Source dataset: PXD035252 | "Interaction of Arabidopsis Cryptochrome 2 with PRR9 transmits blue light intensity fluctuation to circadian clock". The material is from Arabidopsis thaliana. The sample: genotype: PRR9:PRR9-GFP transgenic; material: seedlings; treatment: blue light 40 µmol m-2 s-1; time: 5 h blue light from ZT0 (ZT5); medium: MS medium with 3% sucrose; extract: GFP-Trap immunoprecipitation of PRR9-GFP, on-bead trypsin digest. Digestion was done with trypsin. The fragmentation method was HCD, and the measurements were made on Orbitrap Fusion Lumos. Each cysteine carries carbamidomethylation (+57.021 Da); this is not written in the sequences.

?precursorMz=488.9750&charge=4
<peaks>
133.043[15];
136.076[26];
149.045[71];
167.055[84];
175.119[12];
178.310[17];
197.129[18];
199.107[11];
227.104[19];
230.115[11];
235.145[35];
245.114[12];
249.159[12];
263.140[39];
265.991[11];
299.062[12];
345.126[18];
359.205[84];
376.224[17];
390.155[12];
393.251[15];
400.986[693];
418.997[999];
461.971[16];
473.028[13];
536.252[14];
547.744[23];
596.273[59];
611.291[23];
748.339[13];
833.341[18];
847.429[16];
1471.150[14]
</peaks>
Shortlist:
1. VYLCPEPSCVHHDPSR 0.90
Formula: C83H125N25O26S2 | Share of listed intensity explained: 14% | Precursor neutral mass: 1951.871 Da
Peak identities: 175.119 [y1 +R]; 359.205 [y3 +PS]; 611.291 [y5 +HD]; 547.744 [y9++]; 596.273 [y10++ +P]; 263.140 [b2 +VY]; 376.224 [b3 +L]; 536.252 [b4 +C]; 235.145 [a2]; 133.043 [imm(C(cam))]; 136.076 [imm(Y)]